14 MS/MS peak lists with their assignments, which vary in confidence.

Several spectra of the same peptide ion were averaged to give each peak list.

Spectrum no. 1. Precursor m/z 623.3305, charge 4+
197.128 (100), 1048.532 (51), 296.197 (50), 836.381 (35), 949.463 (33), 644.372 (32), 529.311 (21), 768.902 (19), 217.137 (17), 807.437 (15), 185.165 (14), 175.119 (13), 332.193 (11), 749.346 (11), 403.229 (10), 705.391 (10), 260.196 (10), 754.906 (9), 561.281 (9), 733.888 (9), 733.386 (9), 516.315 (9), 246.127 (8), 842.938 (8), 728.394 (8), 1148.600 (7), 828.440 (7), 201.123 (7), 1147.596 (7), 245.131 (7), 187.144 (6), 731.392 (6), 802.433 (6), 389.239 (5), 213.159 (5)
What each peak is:
mz,ion
332.193,y3
403.229,y4
516.315,y5
644.372,y7
807.437,y8
733.386,b12^2+
768.902,b13^2+
733.888,b12^2+ isotope
Potential peptides:
#1 RWQNTVGRPELQAFYGALAGQK (prob. 0.90)
Monoisotopic mass: 2489.2928 Da; Protein: Type IV methyl-directed restriction enzyme EcoKMrr (mrr, P24202)

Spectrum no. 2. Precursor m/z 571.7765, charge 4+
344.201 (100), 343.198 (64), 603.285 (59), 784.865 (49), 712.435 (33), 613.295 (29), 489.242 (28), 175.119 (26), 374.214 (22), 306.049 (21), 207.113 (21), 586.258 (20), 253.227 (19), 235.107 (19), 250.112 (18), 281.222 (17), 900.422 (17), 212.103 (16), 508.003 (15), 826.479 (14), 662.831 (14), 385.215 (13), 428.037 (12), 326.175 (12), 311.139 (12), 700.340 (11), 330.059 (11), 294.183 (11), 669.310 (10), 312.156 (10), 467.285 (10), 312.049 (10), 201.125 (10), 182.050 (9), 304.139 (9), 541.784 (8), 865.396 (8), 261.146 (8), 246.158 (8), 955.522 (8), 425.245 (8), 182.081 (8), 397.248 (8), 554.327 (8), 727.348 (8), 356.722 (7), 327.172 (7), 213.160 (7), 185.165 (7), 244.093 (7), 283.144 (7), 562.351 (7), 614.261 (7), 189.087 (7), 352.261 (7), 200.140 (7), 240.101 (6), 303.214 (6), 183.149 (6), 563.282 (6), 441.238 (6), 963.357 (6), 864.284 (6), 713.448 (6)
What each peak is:
mz,ion
175.119,y1
246.158,y2
374.214,y3
489.242,y4
603.285,y5
235.107,b2
900.422,b8
613.295,b11^2+
662.831,b12^2+
727.348,b13^2+
784.865,b14^2+
586.258,y5-17
207.113,a2
326.175,int PID
425.245,int PIDV
669.310,int PIDVED
Potential peptides:
#1 SFLDKDGHPIDVEDINDQAR (prob. 0.99)
Monoisotopic mass: 2283.0768 Da; Protein: Uncharacterized protein YbjD (ybjD, P75828)

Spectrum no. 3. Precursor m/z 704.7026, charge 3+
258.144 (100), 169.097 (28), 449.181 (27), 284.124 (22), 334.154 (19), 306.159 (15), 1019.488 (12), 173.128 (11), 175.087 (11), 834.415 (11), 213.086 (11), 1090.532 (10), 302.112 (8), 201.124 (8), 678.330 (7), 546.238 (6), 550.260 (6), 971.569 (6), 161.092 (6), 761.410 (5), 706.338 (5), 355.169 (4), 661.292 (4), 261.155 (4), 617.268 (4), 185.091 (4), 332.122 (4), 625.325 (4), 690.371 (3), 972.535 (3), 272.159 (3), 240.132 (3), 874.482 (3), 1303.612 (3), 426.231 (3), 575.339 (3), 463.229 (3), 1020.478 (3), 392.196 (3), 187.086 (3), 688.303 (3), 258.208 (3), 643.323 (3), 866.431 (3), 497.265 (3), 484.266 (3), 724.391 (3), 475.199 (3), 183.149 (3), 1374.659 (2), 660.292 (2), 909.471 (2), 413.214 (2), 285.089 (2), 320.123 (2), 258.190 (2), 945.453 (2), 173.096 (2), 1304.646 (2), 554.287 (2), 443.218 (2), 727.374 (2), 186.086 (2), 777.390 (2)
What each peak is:
mz,ion
575.339,y5
690.371,y6
761.410,y7
874.482,y8
971.569,y9
201.124,b2
258.144,b3
866.431,b9
240.132,b3-18
173.128,a2
Potential peptides:
#1 SIGVHTDGVSTSPLADVSITR (prob. 0.90)
Monoisotopic mass: 2111.0859 Da; Protein: Protease 4 (sppA, P08395)

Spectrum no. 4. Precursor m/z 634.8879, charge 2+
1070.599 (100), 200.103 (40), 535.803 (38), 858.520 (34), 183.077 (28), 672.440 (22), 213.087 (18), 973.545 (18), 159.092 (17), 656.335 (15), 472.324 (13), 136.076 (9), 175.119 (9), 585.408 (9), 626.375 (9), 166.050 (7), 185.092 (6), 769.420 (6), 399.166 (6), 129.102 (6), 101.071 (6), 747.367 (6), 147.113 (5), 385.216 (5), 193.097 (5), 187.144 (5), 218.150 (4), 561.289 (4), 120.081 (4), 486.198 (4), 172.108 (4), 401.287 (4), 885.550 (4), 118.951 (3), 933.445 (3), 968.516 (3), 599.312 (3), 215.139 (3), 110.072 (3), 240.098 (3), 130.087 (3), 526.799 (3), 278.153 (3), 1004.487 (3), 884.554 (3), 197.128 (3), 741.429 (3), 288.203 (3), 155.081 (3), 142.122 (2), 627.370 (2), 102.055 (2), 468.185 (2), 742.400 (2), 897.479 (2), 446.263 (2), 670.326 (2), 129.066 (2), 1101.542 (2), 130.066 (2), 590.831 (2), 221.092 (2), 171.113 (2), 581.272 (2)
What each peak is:
mz,ion
175.119,y1
884.554,y8
385.216,b3
627.370,b5
626.375,p-17^2+
102.055,immonium E
Potential peptides:
#1 RLDELALILGR (prob. 0.90)
Monoisotopic mass: 1267.7612 Da

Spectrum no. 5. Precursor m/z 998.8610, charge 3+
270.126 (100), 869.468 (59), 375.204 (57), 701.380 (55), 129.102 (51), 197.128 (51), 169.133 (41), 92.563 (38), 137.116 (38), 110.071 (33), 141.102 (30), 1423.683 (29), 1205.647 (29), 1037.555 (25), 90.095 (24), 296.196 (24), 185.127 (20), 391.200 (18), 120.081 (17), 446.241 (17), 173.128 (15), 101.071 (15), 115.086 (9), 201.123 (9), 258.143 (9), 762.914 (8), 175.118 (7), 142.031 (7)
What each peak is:
mz,ion
701.380,y6
869.468,y8
1037.555,y10
1205.647,y12
201.123,b2
258.143,b3
1423.683,b14
129.102,y1-18
173.128,a2
296.196,int PVV
101.071,immonium Q
120.081,immonium F
Potential peptides:
#1 SLGVSYRFGQGEAAPVVAPAPAPAPEVQTK (prob. 0.60)

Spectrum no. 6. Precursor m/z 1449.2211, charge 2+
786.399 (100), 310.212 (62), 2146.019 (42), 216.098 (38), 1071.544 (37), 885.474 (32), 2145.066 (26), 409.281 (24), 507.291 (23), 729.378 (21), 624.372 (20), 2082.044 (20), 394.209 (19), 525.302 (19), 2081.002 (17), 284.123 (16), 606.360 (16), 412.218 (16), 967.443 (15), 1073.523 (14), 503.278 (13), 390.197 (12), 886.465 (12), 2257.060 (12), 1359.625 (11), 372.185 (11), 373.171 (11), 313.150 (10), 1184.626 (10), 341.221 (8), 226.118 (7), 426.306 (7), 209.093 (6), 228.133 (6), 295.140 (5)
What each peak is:
mz,ion
390.197,y3
503.278,y4
729.378,y6
786.399,y7
885.474,y8
1071.544,y9
1184.626,y10
2146.019,y20
216.098,b2
313.150,b3
412.218,b4
525.302,b5
624.372,b6
372.185,y3-18
373.171,y3-17
2257.060,y21-17
295.140,b3-18
394.209,b4-18
507.291,b5-18
606.360,b6-18
226.118,int QP
228.133,int VQ
284.123,int GPE
310.212,int PVL
341.221,int LVQ
409.281,int PVLV
886.465,y8 isotope
Potential peptides:
#1 SQPVLVQPGQTGAM[Oxidation]N[Deamidated]STLWVGPEIQDK (prob. 0.99)
Monoisotopic mass: 2896.4277 Da; Protein: Membrane protein insertase YidC (yidC, P25714)

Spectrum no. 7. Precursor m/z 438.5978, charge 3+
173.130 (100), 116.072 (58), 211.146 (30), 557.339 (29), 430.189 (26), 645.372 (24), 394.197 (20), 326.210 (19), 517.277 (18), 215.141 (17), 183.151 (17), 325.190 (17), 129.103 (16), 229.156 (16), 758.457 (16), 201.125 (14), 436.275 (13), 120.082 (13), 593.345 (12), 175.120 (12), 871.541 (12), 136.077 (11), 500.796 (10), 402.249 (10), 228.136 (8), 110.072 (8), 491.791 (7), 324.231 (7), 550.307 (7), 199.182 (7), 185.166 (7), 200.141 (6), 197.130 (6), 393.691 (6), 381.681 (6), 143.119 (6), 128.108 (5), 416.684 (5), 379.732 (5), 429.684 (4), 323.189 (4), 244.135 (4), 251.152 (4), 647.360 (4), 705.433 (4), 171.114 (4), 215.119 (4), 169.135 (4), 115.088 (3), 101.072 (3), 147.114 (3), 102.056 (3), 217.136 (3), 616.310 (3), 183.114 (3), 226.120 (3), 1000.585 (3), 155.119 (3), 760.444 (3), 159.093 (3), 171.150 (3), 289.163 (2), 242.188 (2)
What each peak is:
mz,ion
175.120,y1
289.163,y2
402.249,y3
517.277,y4
645.372,y5
323.189,y5^2+
758.457,y6
379.732,y6^2+
871.541,y7
436.275,y7^2+
1000.585,y8
500.796,y8^2+
557.339,y9^2+
201.125,b2
491.791,y8-18^2+
183.114,b2-18
173.130,a2
102.056,immonium E
Potential peptides:
#1 SILELLKDINR (prob. 0.99)
Monoisotopic mass: 1312.7715 Da; Protein: Methionine import ATP-binding protein MetN (metN, P30750)

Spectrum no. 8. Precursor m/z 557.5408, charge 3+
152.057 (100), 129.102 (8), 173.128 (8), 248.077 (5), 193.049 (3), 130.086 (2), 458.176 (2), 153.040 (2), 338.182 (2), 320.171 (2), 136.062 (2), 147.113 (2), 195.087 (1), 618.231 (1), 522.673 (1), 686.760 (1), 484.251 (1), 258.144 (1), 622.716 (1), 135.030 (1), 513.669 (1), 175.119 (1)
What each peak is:
mz,ion
147.113,y1
484.251,y4
338.182,b3
129.102,y1-18
130.086,y1-17
258.144,y2-18
320.171,b3-18
173.128,a2
Potential peptides:
#1 SIHGDDDDH[Phospho]DHAEK (prob. 0.60)

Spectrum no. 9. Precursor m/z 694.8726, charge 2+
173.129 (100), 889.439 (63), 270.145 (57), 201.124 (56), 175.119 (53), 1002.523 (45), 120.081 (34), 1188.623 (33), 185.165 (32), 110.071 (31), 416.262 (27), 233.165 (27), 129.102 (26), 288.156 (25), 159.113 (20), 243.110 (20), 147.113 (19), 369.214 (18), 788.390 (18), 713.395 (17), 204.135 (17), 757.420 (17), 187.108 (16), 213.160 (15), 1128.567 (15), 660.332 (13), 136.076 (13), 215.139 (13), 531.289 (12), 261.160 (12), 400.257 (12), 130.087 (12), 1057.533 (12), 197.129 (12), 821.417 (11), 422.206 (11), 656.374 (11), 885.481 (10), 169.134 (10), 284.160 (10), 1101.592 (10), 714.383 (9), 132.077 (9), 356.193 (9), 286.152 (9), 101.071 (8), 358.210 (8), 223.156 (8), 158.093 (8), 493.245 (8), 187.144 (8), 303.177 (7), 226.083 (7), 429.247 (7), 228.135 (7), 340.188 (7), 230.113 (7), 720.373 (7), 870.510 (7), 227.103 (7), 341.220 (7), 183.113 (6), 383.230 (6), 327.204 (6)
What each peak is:
mz,ion
175.119,y1
303.177,y2
416.262,y3
531.289,y4
660.332,y5
788.390,y6
889.439,y7
1002.523,y8
1101.592,y9
1188.623,y10
201.124,b2
288.156,b3
158.093,y1-17
286.152,y2-17
183.113,b2-18
270.145,b3-18
369.214,b4-18
173.129,a2
159.113,int SV-28
185.165,int VI-28
187.108,int SV
187.144,int IT-28
197.129,int IT-18
213.160,int VI
215.139,int IT
230.113,int TQ
101.071,immonium Q
Potential peptides:
#1 SISVITQEDLQR (prob. 0.99)
Monoisotopic mass: 1387.7307 Da; Protein: Colicin I receptor (cirA, P17315)

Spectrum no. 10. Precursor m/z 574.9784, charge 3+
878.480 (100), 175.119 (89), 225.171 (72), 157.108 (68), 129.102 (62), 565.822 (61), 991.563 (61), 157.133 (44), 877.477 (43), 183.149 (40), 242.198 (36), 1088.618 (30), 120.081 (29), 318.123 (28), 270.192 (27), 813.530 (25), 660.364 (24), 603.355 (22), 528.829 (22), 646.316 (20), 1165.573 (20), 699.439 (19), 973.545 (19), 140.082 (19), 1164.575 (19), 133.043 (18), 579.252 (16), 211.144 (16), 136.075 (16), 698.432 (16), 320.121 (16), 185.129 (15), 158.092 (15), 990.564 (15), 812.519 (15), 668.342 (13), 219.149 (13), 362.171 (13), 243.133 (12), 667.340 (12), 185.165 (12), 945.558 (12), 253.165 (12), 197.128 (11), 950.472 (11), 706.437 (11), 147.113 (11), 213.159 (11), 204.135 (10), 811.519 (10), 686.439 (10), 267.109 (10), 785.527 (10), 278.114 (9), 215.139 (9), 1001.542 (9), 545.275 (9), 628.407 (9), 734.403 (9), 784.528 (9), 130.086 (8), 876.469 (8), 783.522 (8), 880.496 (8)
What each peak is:
mz,ion
147.113,y1
660.364,y7
270.192,b2
185.129,b3^2+
603.355,b5
734.403,b6
950.472,b8
129.102,y1-18
130.086,y1-17
253.165,b2-17
242.198,a2
136.075,immonium Y
Potential peptides:
#1 RIVYAMSELGLNASAK (prob. 0.90)
Monoisotopic mass: 1721.9134 Da; Protein: DNA topoisomerase 4 subunit A (parC, P0AFI2)

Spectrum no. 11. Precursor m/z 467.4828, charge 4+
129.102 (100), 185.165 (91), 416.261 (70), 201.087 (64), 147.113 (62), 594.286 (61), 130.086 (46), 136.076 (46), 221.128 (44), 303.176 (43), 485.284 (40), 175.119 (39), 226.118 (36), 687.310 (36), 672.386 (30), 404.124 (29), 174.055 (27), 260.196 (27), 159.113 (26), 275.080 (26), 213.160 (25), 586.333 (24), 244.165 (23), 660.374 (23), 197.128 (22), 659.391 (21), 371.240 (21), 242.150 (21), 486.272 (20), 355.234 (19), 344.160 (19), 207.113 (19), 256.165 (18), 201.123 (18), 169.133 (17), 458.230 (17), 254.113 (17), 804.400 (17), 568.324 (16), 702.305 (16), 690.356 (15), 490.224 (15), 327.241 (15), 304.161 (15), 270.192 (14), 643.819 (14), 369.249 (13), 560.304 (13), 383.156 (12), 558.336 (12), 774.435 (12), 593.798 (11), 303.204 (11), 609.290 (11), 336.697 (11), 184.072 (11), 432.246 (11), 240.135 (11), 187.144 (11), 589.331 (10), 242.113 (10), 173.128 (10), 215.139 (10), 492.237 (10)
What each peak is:
mz,ion
147.113,y1
303.204,y3
690.356,y6
804.400,y7
270.192,b2
371.240,b3
485.284,b4
586.333,b5
129.102,y1-18
130.086,y1-17
568.324,b5-18
558.336,a5
136.076,immonium Y
Potential peptides:
#1 RITNTEGGSFNSHYGVK (prob. 0.99)
Monoisotopic mass: 1865.9020 Da; Protein: Metalloprotease PmbA (pmbA, P0AFK0)

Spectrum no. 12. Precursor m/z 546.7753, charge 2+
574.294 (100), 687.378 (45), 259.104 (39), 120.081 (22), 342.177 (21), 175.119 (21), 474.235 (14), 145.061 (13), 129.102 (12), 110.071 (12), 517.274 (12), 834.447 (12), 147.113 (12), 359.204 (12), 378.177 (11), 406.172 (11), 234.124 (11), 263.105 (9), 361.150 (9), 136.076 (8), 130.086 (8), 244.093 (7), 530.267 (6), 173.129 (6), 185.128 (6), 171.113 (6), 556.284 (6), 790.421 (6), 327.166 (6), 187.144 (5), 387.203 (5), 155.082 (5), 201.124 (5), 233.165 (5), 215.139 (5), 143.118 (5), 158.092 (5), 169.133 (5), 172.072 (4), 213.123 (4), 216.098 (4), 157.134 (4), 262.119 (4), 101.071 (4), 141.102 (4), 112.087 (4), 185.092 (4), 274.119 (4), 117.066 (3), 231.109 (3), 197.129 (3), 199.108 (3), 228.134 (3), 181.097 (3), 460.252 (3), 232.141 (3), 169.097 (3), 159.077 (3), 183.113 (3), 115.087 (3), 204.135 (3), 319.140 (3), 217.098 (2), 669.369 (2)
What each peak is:
mz,ion
175.119,y1
359.204,y3
460.252,y4
517.274,y5
574.294,y6
687.378,y7
834.447,y8
145.061,b2
259.104,b3
406.172,b4
158.092,y1-17
342.177,y3-17
556.284,y6-18
669.369,y7-18
117.066,a2
231.109,a3
378.177,a4
143.118,int LG-28
159.077,int GT
171.113,int LG
172.072,int GN
181.097,int TP-18
185.092,int PS
199.108,int TP
216.098,int GGT
228.134,int LGG
234.124,int NF-28
262.119,int NF
319.140,int GNF
112.087,immonium R-17
120.081,immonium F
Potential peptides:
#1 SGNFLGGTPSR (prob. 0.99)
Monoisotopic mass: 1091.5360 Da; Protein: Aldose 1-epimerase (galM, P0A9C3)

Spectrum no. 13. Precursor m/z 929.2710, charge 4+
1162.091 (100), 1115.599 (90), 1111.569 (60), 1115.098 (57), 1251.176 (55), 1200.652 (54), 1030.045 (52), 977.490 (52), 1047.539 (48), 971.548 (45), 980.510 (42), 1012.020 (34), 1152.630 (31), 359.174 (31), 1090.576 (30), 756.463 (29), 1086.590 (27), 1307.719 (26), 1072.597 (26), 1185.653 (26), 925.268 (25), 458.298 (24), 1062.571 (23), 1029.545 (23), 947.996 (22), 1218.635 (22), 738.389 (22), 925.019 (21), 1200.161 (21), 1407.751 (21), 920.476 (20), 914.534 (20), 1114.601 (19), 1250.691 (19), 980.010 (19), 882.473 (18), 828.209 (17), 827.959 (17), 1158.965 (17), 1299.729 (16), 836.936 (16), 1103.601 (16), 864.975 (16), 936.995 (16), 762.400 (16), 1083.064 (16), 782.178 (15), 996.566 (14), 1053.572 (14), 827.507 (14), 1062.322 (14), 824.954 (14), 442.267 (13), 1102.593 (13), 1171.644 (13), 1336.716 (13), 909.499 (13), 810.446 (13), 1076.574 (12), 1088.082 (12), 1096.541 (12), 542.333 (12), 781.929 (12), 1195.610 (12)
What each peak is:
mz,ion
458.298,y4
756.463,y8
827.507,y9
914.534,y10
971.548,y11
1072.597,y12
1299.729,y14
542.333,b6
996.566,b12
1062.571,b33^3+
925.019,p-17^4+
925.268,p-17^4+ isotope
Potential peptides:
#1 SGIGKVAAALGATLLLEHC[Carbamidomethyl]KPDVIINTGSAGGLAPTLK (prob. 0.90)
Monoisotopic mass: 3713.0550 Da; Protein: 5'-methylthioadenosine/S-adenosylhomocysteine nucleosidase (mtnN, P0AF12)

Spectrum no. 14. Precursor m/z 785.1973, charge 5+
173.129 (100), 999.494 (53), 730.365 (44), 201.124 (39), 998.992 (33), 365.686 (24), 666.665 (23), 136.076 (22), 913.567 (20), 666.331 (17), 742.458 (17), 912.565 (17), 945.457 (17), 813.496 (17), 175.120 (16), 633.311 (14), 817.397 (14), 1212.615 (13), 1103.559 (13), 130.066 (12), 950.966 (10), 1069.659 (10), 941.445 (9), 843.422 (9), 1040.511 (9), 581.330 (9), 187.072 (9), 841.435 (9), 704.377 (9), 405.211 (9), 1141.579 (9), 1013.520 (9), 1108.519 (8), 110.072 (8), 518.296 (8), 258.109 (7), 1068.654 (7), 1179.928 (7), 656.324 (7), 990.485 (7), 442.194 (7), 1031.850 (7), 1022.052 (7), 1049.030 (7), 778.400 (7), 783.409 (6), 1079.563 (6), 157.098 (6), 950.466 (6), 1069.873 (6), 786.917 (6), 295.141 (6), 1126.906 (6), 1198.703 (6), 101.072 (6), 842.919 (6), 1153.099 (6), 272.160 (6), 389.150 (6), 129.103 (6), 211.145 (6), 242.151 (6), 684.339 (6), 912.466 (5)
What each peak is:
mz,ion
175.120,y1
633.311,y5
730.365,y6
365.686,y6^2+
817.397,y7
945.457,y9
1108.519,y10
1022.052,y18^2+
1079.563,y19^2+
1153.099,y20^2+
1031.850,y26^3+
1126.906,y29^3+
201.124,b2
272.160,b3
1212.615,y21-18^2+
173.129,a2
258.109,int QE
405.211,int LYGA
101.072,immonium Q
110.072,immonium H
136.076,immonium Y
Potential peptides:
#1 SLANSAATLWHQEAHFDWVRPGIILYGASPSGQWR (prob. 0.90)
Monoisotopic mass: 3920.9499 Da

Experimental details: The sample is from Escherichia coli. The data were collected using HCD fragmentation.